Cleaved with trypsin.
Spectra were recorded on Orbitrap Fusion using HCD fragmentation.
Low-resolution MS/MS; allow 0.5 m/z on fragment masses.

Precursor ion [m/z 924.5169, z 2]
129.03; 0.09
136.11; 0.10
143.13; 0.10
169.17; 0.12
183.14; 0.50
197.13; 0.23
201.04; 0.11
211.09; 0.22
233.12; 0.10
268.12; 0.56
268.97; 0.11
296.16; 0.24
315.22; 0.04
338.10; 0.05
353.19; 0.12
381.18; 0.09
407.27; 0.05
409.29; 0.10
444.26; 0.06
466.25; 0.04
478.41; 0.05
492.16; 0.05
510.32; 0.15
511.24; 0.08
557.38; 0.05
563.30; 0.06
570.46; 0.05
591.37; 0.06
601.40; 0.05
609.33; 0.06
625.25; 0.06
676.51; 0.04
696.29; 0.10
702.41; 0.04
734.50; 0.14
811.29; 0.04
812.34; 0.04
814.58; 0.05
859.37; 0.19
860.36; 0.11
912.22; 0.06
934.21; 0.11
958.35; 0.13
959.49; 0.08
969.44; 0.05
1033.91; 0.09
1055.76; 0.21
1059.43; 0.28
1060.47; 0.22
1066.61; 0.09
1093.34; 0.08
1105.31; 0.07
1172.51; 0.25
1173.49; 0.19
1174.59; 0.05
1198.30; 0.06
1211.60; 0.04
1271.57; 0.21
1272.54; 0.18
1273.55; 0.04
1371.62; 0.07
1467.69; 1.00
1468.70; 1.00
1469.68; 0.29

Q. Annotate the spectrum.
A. imm. Y at 136.11, a2 at 143.13, b3 at 268.12, a4 at 353.19, b4 at 381.18, b5 at 478.41, y4-H2O at 492.16, y4 at 510.32, y5 at 625.25, b7 at 676.51, y6 at 696.29, y13^2+ at 734.50, y7 at 859.37, y7 iso1 at 860.36, y8 at 958.35, y8 iso1 at 959.49, y9 at 1059.43, y9 iso1 at 1060.47, y10 at 1172.51, y10 iso1 at 1173.49, y11 at 1271.57, y11 iso1 at 1272.54, y13 at 1467.69, y13 iso1 at 1468.70

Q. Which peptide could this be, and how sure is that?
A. GLPIPVVITVYADRSFT
Certainty: high, 99%
Also possible: none close

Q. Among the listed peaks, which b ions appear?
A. b3, b4, b5 and b7.

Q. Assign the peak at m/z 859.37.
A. m/z 859.37 is identified as y7, representing the last 7 residues (YADRSFT), charge 1+.

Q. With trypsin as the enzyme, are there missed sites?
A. 1 in total, after R14.